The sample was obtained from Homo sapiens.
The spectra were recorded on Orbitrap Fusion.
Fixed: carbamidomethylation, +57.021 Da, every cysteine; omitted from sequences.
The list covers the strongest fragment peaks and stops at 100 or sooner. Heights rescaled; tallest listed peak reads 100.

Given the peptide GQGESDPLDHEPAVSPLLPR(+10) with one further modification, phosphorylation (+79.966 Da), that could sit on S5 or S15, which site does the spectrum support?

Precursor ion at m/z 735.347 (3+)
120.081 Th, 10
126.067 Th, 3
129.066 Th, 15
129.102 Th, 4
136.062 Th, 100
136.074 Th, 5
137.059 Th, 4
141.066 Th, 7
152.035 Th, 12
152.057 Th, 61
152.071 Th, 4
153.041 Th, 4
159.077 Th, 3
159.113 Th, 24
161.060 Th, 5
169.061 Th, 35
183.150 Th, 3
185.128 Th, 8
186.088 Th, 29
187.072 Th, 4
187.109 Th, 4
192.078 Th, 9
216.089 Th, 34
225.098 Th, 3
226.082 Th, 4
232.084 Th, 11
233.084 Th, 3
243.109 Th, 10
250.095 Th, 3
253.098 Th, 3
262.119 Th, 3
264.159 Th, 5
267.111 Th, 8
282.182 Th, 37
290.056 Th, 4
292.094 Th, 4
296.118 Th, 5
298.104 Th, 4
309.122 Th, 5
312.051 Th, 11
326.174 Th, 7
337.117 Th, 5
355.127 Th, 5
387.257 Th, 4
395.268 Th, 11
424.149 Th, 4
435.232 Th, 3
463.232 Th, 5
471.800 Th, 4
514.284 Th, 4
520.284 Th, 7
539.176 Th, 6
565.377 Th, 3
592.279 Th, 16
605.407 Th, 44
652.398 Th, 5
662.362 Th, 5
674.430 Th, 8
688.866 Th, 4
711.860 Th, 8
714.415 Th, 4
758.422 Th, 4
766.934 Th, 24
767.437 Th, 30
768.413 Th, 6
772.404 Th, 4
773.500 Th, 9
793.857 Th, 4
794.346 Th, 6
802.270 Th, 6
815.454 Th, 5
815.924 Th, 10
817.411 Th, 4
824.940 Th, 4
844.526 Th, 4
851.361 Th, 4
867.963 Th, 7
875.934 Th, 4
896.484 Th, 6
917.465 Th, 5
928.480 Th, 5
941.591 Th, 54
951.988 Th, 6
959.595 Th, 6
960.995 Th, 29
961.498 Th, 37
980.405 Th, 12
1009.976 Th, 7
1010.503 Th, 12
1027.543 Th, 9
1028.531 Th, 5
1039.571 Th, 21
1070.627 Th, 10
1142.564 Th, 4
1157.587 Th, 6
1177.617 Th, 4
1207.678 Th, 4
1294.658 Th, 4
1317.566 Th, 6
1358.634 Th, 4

It is S15, and not S5, that fits y9^2 at 520.284, y14^2 at 815.924 and y9 at 1039.571. The modification lies on S15, hence GQGESDPLDHEPAVS(ph)PLLPR(+10).

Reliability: 0.99
Peaks accounted for: internal-GE-28 159.077; b2-17 169.061; y1 185.128; b2 186.088; internal-GE 187.072; b3-18 225.098; b3-17 226.082; b3 243.109; internal-DH 253.098; internal-HE 267.111; y2 282.182; internal-DPL 326.174; b4-17 355.127; y7-98^2 387.257; y3 395.268; internal-PLDH 463.232; y9^2 520.284; internal-PLDHE 592.279; y5 605.407; y6-98 674.430; y14-98^2 766.934; y14-98^2+i 767.437; y6 772.404; y7-98 773.500; y14^2 815.924; y8-98 844.526; y16-98^2 867.963; y9-98 941.591; y18-98^2 960.995; y18-98^2+i 961.498; y18^2 1009.976; y9 1039.571; y10-98 1070.627; y11-98 1207.678